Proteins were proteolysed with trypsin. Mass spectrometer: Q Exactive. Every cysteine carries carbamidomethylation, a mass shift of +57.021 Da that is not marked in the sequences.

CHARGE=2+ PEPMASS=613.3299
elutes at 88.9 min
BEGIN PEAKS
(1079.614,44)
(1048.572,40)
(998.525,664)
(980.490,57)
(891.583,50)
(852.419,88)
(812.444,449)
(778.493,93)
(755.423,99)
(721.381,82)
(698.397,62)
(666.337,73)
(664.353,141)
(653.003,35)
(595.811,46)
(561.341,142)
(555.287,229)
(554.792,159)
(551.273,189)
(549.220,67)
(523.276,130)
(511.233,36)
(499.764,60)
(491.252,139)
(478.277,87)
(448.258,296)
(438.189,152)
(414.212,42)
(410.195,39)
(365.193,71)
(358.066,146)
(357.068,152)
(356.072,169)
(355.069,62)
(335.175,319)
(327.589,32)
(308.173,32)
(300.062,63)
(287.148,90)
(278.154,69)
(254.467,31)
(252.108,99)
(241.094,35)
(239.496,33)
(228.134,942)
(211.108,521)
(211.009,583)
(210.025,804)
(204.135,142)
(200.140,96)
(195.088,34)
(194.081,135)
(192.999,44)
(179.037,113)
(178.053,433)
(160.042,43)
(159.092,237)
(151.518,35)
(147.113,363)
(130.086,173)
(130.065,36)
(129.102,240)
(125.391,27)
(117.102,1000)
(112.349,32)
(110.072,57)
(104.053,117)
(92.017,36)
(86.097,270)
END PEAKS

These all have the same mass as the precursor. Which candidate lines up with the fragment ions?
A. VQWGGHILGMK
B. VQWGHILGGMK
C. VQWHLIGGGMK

Choose A, VQWGGHILGMK.

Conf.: 99%
Ion assignments: y1 at 147.11, y2 at 278.15, y3 at 335.18, y4 at 448.26, y5 at 561.34, y6 at 698.40, y7 at 755.42, y8 at 812.44, y9 at 998.53, y9^2 at 499.76, b2 at 228.13, b3 at 414.21, y1-H2O at 129.10, y1-NH3 at 130.09, y9-NH3^2 at 491.25, y10-NH3^2 at 555.29, b2-NH3 at 211.11, b5-NH3 at 511.23, a2 at 200.14, int. GH at 195.09, int. GGH at 252.11, int. GHI at 308.17, int. GGHI at 365.19, int. WGGH at 438.19, imm(L/I) at 86.10, imm(M) at 104.05, imm(H) at 110.07, imm(W) at 159.09